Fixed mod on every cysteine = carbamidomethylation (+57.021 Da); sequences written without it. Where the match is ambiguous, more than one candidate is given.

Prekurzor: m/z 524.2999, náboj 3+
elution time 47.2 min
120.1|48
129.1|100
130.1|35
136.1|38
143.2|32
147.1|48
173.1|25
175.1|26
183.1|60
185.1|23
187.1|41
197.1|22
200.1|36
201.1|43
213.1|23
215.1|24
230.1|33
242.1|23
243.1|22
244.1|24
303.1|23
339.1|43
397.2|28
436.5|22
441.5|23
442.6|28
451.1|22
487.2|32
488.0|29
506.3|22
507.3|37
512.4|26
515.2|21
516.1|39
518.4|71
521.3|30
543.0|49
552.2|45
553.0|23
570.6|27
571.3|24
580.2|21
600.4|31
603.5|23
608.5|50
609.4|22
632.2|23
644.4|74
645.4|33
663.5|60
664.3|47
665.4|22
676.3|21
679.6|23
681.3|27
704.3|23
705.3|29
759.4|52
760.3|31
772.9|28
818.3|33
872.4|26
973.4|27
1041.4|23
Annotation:
| m/z | ion |
|---|---|
| 147.1 | y1 +K |
| 516.1 | y4 +QLK |
| 644.4 | y5 +Q |
| 759.4 | y6 +D |
| 872.4 | y7 +L |
| 973.4 | y8 +T |
| 487.2 | y8 2+ |
| 552.2 | y9 2+ +E |
| 608.5 | y10 2+ +I |
| 129.1 | y1-H2O |
| 681.3 | b6-H2O |
| 200.1 | a2 |
| 518.4 | precursor-H2O 3+ |
| 645.4 | y5 M+1 |
| 760.3 | y6 M+1 |
Best match: QVQIETLDQQLKK
Match probability: 99%
Formula: C68H119N19O23; Calculated mass: 1569.8726 Da; Precursor mass error: +3.3 ppm; Matched intensity: 32%; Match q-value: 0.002; From protein: Sorting nexin-2 (A0A913Y7U5)

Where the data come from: The sample under study is from Exaiptasia diaphana. Sample details: material: host tissue fraction (symbionts removed). The digest was prepared with trypsin. How were the spectra acquired? On Orbitrap Fusion Lumos, using HCD. Fragments were measured at unit resolution, so match them within 0.5 m/z.